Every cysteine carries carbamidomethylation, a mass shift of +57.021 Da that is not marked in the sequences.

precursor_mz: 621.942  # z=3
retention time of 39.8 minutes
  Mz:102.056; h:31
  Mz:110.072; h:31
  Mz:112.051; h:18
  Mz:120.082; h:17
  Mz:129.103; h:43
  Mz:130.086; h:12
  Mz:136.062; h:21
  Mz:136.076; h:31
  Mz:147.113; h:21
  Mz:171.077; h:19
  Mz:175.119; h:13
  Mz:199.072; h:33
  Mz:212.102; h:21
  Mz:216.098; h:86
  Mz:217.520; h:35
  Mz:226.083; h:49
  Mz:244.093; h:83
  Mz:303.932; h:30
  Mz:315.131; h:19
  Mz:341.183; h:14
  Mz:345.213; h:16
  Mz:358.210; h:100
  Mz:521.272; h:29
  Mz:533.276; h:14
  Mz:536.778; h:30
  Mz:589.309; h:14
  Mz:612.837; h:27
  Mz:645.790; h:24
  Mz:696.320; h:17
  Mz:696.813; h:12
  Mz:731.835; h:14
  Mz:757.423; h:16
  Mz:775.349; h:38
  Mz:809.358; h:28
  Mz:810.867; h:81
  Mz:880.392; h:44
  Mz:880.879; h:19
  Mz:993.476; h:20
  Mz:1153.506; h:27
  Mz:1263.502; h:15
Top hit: NEASATHCIACQYPNK - 0.99
Mods: only the fixed ones
Elemental formula: C76H118N24O27S2
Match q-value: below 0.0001
Source protein: E3 SUMO-protein ligase RanBP2 (Ranbp2, Q9ERU9)
Protein's organism: Mus musculus
Order not fixed by the main ion series: N1-E2, C11-Q12, P14-N15
Marked peaks: y3 = 358.210; a2 = 216.098; b2 = 244.093; y14++ = 810.867; b2-H2O = 226.083; y7 = 880.392; y1-H2O = 129.103; y13++ = 775.349; H immonium = 110.072; E immonium = 102.056; Y immonium = 136.076; y4 = 521.272; y6 = 809.358; y9 = 1153.506; y10++ = 645.790; y1 = 147.113; internal PN = 212.102; y8 = 993.476; b3 = 315.131; y11++ = 696.320; y3-NH3 = 341.183; y12++ = 731.835; y1-NH3 = 130.086

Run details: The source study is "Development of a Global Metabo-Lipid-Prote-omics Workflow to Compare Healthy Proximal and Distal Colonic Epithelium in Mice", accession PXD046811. The sample derives from Mus musculus. Sample details: genotype: wild type; health: healthy. Digestion enzyme: trypsin. Instrument: Q Exactive HF-X; fragmentation: HCD.